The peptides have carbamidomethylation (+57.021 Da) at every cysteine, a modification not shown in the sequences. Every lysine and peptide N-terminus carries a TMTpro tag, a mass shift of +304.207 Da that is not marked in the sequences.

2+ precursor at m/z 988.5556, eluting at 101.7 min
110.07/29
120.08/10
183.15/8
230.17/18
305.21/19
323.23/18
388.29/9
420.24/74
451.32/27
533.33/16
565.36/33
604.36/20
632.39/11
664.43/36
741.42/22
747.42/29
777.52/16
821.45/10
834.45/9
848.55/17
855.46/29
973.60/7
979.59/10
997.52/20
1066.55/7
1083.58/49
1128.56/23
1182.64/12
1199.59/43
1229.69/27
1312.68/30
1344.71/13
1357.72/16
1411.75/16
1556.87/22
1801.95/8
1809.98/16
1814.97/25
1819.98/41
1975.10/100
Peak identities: 451.32: y(1); 565.36: y(2); 664.43: y(3); 777.52: y(4); 848.55: y(5); 979.59: y(6); 1229.69: y(8); 1344.71: y(9); 1556.87: y(11); 420.24: b(1); 533.33: b(2); 632.39: b(3); 747.42: b(4); 834.45: b(5); 997.52: b(6); 1128.56: b(7); 1199.59: b(8); 1312.68: b(9); 1411.75: b(10); 305.21: intact tag
Plausible peptides:
* N(deam)LVDSYMAIVNK [0.99]
Chemical formula: C76[13C]14H148N16[15N]4O26S; Calculated mass: 1975.0945 Da; Error: +1.1 ppm; Explained intensity: 52%; Bonds covered: 11 of 11; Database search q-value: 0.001; Order not shown by the fragments: none

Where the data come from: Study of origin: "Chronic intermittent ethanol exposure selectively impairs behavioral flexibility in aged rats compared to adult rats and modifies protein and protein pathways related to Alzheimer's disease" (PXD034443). Sample origin: Rattus norvegicus. Recorded for this sample: material: hippocampus; time: young adult (8 weeks old at start); tmt mix: ethanol gavage and water gavage rats; fraction: 8. The digest was prepared with trypsin. Spectrometer: Q Exactive HF.